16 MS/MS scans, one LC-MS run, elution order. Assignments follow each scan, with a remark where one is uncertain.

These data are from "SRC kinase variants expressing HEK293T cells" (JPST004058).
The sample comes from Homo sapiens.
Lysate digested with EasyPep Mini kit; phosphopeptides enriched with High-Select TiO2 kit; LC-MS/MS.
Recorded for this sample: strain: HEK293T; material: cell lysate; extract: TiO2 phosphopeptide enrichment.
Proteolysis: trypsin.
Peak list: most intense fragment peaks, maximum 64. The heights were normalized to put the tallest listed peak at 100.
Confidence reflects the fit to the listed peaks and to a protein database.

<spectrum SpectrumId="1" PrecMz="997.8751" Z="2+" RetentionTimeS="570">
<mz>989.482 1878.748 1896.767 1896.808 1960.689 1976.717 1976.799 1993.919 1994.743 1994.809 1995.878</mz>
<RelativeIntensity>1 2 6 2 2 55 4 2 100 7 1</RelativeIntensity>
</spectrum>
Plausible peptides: {"QNGSNDSDRYS[Phospho]DNEEGK": 0.20, "QNGSNDSDRY[Phospho]SDNEEGK": 0.20, "QNGSNDS[Phospho]DRYSDNEEGK": 0.15, "QNGS[Phospho]NDSDRYSDNEEGK": 0.10}
The fragments leave the site open.
Labelled peaks for the first candidate: {"1994.743": "parent+"}

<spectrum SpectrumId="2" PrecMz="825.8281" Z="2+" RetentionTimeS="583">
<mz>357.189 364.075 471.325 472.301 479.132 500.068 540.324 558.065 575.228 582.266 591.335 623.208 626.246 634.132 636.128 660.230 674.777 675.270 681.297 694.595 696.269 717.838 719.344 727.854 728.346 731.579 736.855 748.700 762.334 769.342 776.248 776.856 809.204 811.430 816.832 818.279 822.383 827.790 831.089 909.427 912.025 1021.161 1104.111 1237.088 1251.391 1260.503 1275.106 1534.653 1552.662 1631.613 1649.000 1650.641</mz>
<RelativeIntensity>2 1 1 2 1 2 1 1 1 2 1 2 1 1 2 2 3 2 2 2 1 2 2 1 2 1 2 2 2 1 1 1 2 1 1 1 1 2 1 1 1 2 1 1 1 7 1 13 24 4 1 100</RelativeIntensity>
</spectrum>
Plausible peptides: {"SSESPSS[Phospho]SPSS[Phospho]PARK": 0.60, "SSESPS[Phospho]SSPSS[Phospho]PARK": 0.10, "SSESPSSS[Phospho]PSS[Phospho]PARK": 0.05}
The fragments leave the site open.
Labelled peaks for the first candidate: {"540.324": "y5-H3PO4+", "575.228": "b6+", "811.430": "y8-H3PO4+", "816.832": "parent-H2O++", "822.383": "y7+", "909.427": "y8+", "1260.503": "y11+", "1650.641": "parent+"}

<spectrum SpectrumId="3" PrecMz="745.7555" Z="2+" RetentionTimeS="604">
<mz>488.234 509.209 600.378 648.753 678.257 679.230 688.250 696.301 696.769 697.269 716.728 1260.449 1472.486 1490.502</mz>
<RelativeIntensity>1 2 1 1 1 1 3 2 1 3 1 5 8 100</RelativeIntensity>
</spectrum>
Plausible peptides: {"DDY[Phospho]PSRGY[Phospho]SDR": 0.60, "DDY[Phospho]PSRGYS[Phospho]DR": 0.15, "DDY[Phospho]PS[Phospho]RGYSDR": 0.10}
The fragments leave the site open.
Protein: RNA-binding motif protein, X chromosome (RBMX, P38159)
Labelled peaks for the first candidate: {"509.209": "y8++", "679.230": "y10-H2O++", "688.250": "y10++", "696.769": "parent-H3PO4++", "1260.449": "y9+", "1490.502": "parent+"}

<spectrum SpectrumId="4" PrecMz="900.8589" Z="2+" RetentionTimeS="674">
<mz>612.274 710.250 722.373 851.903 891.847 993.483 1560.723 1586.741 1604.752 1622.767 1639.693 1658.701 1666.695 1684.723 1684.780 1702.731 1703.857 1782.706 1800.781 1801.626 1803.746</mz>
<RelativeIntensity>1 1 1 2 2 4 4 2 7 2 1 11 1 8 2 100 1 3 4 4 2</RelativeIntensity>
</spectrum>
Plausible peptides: {"TS[Phospho]RDTS[Phospho]PSSGSAVSSSK": 0.25, "T[Phospho]SRDTS[Phospho]PSSGSAVSSSK": 0.15, "TSRDT[Phospho]S[Phospho]PSSGSAVSSSK": 0.10}
The fragments leave the site open.
Labelled peaks for the first candidate: {"710.250": "b6-H3PO4+", "722.373": "y8+", "891.847": "parent-H2O++", "993.483": "y11+"}

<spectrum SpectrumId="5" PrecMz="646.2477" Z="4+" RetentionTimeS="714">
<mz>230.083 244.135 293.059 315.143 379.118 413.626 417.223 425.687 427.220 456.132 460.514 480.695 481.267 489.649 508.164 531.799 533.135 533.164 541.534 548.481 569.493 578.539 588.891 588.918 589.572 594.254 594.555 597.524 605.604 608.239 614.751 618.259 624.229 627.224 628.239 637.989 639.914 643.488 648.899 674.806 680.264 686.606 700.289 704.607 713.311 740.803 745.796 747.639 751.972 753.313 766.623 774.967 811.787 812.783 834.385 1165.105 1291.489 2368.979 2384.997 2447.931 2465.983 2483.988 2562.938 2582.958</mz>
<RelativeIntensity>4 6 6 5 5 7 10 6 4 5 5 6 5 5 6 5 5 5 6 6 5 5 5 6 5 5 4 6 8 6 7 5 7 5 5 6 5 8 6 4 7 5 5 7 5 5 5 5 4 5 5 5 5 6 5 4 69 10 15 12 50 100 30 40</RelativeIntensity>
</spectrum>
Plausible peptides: {"EVFS[Phospho]SC[Carbamidomethyl]SSEVVLSGDDEEY[Phospho]QR": 0.15, "EVFSS[Phospho]C[Carbamidomethyl]SSEVVLSGDDEEY[Phospho]QR": 0.15, "EVFSSC[Carbamidomethyl]SS[Phospho]EVVLSGDDEEY[Phospho]QR": 0.10, "EVFSSC[Carbamidomethyl]S[Phospho]SEVVLSGDDEEY[Phospho]QR": 0.10}
The fragments leave the site open.
Labelled peaks for the first candidate: {"1291.489": "b11+"}

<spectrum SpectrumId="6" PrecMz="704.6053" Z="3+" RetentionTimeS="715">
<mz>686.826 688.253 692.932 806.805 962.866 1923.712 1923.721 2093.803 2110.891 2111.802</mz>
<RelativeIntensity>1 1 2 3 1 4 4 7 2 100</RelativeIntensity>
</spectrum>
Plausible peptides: {"STSSHGTDEMESSSY[Phospho]RDR": 0.30, "STSSHGTDEMESSS[Phospho]YRDR": 0.10, "STSSHGTDEMESS[Phospho]SYRDR": 0.10, "STSSHGTDEMES[Phospho]SSYRDR": 0.05}
The fragments leave the site open.
Labelled peaks for the first candidate: {"806.805": "y13++", "1923.721": "y16+", "2111.802": "parent+"}

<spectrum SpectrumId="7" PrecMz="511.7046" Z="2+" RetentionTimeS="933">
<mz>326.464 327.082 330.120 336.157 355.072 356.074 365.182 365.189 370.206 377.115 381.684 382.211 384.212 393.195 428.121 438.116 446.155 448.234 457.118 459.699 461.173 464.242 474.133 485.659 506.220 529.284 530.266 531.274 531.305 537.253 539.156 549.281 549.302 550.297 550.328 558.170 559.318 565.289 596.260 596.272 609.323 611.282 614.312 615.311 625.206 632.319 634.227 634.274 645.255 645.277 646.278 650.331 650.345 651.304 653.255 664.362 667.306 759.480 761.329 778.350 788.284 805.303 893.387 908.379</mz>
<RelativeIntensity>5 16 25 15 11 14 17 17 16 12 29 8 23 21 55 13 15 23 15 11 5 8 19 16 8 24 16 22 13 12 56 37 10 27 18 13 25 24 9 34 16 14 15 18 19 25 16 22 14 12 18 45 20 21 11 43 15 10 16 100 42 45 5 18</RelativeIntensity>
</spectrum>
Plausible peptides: {"EY[Phospho]TTIC[Carbamidomethyl]R": 0.90}
PTMs: phosphorylation on Y2 and carbamidomethylation on C6 | Matched intensity: 14% | Protein: Interferon-inducible double-stranded RNA-dependent protein kinase activator A (PRKRA, O75569) | Stretches of unproven order: E1-Y2, I5-R7
Labelled peaks: {"355.072": "b2-H2O+", "448.234": "y3+", "474.133": "b3+", "531.274": "y4-H2O+", "549.281": "y4+", "632.319": "y5-H2O+", "650.331": "y5+"}

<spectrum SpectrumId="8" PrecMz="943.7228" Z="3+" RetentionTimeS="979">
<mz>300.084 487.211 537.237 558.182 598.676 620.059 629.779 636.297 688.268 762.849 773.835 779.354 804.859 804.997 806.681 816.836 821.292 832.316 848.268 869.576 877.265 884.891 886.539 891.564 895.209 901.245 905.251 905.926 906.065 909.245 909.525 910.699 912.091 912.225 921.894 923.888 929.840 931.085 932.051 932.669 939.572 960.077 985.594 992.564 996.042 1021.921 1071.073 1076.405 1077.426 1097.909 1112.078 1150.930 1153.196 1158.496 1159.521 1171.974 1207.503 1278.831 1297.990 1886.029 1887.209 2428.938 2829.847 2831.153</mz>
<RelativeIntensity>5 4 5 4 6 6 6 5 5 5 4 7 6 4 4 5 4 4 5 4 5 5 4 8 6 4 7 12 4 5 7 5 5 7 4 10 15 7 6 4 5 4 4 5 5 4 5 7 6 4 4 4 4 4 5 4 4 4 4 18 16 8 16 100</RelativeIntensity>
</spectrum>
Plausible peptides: {"VDDS[Phospho]PSTSGGSSDGDQRESVQQEPER": 0.30, "VDDSPS[Phospho]TSGGSSDGDQRESVQQEPER": 0.05, "VDDSPSTSGGSS[Phospho]DGDQRESVQQEPER": 0.05, "VDDSPSTSGGS[Phospho]SDGDQRESVQQEPER": 0.05}
The fragments leave the site open.
Labelled peaks for the first candidate: {"779.354": "y13++", "910.699": "y25+++", "923.888": "b19-H3PO4++", "1077.426": "b21-H2O++", "1158.496": "y22-NH3++", "2428.938": "b23+"}

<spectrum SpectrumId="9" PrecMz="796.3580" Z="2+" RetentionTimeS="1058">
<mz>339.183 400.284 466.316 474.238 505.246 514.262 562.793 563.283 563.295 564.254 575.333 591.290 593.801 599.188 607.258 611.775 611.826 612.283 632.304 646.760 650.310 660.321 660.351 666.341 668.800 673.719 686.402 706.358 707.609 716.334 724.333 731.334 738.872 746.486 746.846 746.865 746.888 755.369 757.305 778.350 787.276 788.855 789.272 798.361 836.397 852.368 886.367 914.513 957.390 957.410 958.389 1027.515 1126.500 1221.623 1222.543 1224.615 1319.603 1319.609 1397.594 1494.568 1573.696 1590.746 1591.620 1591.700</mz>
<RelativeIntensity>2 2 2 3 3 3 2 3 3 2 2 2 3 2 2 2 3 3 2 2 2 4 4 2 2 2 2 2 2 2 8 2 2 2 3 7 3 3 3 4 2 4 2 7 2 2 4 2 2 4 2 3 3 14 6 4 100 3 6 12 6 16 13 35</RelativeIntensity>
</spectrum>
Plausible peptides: {"GSQPPPAAES[Phospho]QSSLR": 0.40, "GSQPPPAAESQSS[Phospho]LR": 0.30, "GSQPPPAAESQS[Phospho]SLR": 0.30}
The fragments leave the site open.
Protein: Band 4.1-like protein 2 (EPB41L2, O43491)
Labelled peaks for the first candidate: {"514.262": "y10-H3PO4++", "562.793": "y11-H3PO4++", "563.283": "PPPAAE internal", "563.295": "y11-H3PO4++ isotope", "611.775": "y11++", "706.358": "b8+", "724.333": "y13++", "886.367": "y7+", "957.410": "y8+", "1027.515": "y10-H3PO4+", "1221.623": "y12-H3PO4+", "1222.543": "y11+", "1319.603": "y12+", "1319.609": "b14-H3PO4+"}

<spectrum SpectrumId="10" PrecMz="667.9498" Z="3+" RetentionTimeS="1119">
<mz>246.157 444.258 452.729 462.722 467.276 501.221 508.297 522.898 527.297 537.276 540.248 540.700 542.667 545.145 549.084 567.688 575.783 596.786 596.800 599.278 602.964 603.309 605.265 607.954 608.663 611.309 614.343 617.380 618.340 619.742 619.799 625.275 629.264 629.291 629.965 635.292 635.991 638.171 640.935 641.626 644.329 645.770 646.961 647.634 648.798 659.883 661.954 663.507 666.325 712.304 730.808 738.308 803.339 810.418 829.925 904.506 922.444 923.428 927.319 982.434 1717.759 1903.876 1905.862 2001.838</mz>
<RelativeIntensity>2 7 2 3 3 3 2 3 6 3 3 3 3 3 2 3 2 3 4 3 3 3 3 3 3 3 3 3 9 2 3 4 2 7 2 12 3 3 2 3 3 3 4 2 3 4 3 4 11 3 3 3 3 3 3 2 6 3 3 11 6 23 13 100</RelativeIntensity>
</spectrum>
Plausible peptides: {"M[Oxidation]HIEKDET[Phospho]PLST[Phospho]PTAR": 0.98}
PTMs: oxidation on M1, phosphorylation on T8 and phosphorylation on T12 | Matched intensity: 50% | Protein: Dachshund homolog 1 (DACH1, Q9UI36) | Stretches of unproven order: M1-H2, I3-E4, K5-T8, P9-L10, P13-T14, A15-R16
Labelled peaks: {"246.157": "y2+", "444.258": "y4+", "527.297": "y5-H3PO4+", "540.248": "b9-H3PO4++", "540.700": "b8++", "596.786": "b10-H3PO4++", "625.275": "y5+", "635.292": "parent-H3PO4+++", "645.770": "b10++", "661.954": "parent-H2O+++", "712.304": "y6+", "730.808": "b12-H3PO4++", "738.308": "y12++", "922.444": "y8+", "982.434": "b8-H3PO4+", "1717.759": "y14+", "2001.838": "parent+"}

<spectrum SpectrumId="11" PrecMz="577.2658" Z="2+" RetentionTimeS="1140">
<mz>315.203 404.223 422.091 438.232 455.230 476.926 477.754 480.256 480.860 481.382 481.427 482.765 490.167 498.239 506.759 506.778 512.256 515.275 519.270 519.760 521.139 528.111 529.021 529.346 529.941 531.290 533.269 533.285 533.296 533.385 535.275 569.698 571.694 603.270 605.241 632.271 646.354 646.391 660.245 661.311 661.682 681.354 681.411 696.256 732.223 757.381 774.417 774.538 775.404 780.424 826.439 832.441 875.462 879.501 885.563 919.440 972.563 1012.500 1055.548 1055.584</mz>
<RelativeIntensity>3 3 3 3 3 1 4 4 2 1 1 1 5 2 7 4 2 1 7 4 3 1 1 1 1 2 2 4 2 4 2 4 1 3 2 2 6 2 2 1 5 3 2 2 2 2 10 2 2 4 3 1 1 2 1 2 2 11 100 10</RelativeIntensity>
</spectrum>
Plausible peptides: {"T[Phospho]PTQLEGATR": 0.90}
PTMs: phosphorylation on T1 | Matched intensity: 13% | Protein: Metastasis-associated protein MTA2 (MTA2, O94776) | Stretches of unproven order: T1-P2, G7-R10
Labelled peaks: {"404.223": "y4+", "438.232": "y8++", "477.754": "y9-H2O++", "490.167": "b4-H2O+", "533.269": "y5+", "646.354": "y6+", "757.381": "y7-NH3+", "774.417": "y7+", "875.462": "y8+"}

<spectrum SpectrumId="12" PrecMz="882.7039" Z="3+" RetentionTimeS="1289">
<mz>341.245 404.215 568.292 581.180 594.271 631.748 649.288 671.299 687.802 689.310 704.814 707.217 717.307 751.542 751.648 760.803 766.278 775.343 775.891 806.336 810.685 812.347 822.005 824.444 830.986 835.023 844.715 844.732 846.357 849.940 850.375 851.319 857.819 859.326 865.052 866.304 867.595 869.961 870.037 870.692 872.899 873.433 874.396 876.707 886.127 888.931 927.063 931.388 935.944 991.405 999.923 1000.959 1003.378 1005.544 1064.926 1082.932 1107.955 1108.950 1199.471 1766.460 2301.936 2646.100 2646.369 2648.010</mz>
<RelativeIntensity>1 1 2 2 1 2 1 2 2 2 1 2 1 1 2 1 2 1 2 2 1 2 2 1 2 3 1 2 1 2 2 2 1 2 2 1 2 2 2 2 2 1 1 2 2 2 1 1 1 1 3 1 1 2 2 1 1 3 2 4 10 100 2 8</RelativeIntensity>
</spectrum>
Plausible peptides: {"GSSLSSESS[Phospho]PVSSPATNHSS[Phospho]PASTPK": 0.15, "GSSLSSESS[Phospho]PVSSPATNHSSPAST[Phospho]PK": 0.05, "GSSLSSESS[Phospho]PVSSPATNHS[Phospho]SPASTPK": 0.05, "GSSLSSES[Phospho]SPVSSPATNHSS[Phospho]PASTPK": 0.05}
The fragments leave the site open.
Labelled peaks for the first candidate: {"687.802": "y13++", "717.307": "b8-H2O+", "872.899": "y17++", "876.707": "parent-H2O+++", "931.388": "b19-H2O++", "991.405": "y9+", "999.923": "y19++", "1107.955": "y21++", "2301.936": "b23+", "2646.100": "parent+"}

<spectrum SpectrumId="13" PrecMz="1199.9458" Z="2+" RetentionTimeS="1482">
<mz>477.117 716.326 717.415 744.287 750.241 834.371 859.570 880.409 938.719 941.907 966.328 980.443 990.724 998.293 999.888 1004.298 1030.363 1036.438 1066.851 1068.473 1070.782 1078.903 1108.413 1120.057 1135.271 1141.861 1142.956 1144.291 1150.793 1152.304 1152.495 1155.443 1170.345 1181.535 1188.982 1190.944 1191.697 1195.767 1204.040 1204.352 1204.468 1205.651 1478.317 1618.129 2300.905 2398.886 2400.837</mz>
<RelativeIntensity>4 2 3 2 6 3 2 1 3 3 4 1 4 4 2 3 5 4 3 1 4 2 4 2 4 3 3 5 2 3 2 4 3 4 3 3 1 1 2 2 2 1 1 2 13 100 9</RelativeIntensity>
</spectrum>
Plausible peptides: {"EDSC[Carbamidomethyl]SGSDAGSAAGSTYEPS[Phospho]PMR": 0.25, "EDSC[Carbamidomethyl]SGSDAGSAAGS[Phospho]TYEPSPMR": 0.20, "EDSC[Carbamidomethyl]SGSDAGSAAGSTY[Phospho]EPSPMR": 0.05}
The fragments leave the site open.
Labelled peaks for the first candidate: {"966.328": "b10+", "1190.944": "parent-H2O++", "1204.468": "y10+", "2398.886": "parent+"}

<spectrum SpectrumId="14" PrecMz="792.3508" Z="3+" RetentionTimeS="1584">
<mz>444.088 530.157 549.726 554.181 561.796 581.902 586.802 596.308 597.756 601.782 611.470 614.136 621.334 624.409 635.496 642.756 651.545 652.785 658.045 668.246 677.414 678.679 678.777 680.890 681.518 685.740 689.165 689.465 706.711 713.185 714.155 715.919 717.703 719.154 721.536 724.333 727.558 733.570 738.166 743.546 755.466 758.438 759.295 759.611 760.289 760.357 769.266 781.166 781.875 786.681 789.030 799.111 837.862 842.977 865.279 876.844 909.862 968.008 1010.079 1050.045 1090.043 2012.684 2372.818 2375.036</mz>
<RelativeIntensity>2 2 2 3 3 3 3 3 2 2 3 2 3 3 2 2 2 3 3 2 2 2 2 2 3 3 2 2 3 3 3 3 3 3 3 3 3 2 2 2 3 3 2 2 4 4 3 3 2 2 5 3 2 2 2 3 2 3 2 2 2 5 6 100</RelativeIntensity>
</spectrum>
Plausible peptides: {"TDHGAEIVYKS[Phospho]PVVSGDTS[Phospho]PR": 0.15, "TDHGAEIVY[Phospho]KSPVVSGDTS[Phospho]PR": 0.10, "TDHGAEIVY[Phospho]KS[Phospho]PVVSGDTSPR": 0.10, "TDHGAEIVY[Phospho]KSPVVS[Phospho]GDTSPR": 0.05}
The fragments leave the site open.
Labelled peaks for the first candidate: {"724.333": "b7+", "786.681": "parent-NH3+++", "2375.036": "parent+"}

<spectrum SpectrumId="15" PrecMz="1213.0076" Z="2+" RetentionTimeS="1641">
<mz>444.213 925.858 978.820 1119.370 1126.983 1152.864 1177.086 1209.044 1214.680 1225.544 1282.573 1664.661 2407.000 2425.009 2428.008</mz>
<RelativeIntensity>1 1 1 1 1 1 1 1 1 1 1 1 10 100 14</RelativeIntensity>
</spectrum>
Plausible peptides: {"EMEHNTVC[Carbamidomethyl]AAGTS[Phospho]PVGEIGEEK": 0.50, "EMEHNTVC[Carbamidomethyl]AAGT[Phospho]SPVGEIGEEK": 0.10}
The fragments leave the site open.
Labelled peaks for the first candidate: {"444.213": "y4-H2O+", "925.858": "b17++", "1225.544": "y11+", "1282.573": "y12+", "1664.661": "b15+", "2425.009": "parent+"}

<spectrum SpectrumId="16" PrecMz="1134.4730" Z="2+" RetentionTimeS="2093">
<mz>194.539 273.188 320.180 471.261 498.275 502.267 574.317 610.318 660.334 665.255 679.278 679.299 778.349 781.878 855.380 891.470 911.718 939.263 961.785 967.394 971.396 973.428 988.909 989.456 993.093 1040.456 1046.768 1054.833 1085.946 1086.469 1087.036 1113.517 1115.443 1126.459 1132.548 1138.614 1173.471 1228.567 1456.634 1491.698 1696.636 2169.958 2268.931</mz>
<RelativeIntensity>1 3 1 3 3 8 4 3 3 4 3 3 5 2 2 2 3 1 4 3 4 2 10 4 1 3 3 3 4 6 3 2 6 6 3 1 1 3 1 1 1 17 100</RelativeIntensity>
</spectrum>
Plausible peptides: {"YQPLASTAS[Phospho]DNDFVT[Phospho]PEPR": 0.55, "YQPLAST[Phospho]ASDNDFVT[Phospho]PEPR": 0.30, "YQPLAS[Phospho]TASDNDFVT[Phospho]PEPR": 0.05}
The fragments leave the site open.
Protein: Condensin complex subunit 1 (NCAPD2, Q15021)
Labelled peaks for the first candidate: {"498.275": "y4+", "502.267": "b4+", "660.334": "b6+", "679.278": "y5+", "778.349": "y6+", "988.909": "y17++", "1040.456": "y8+", "1491.698": "b14-H3PO4+"}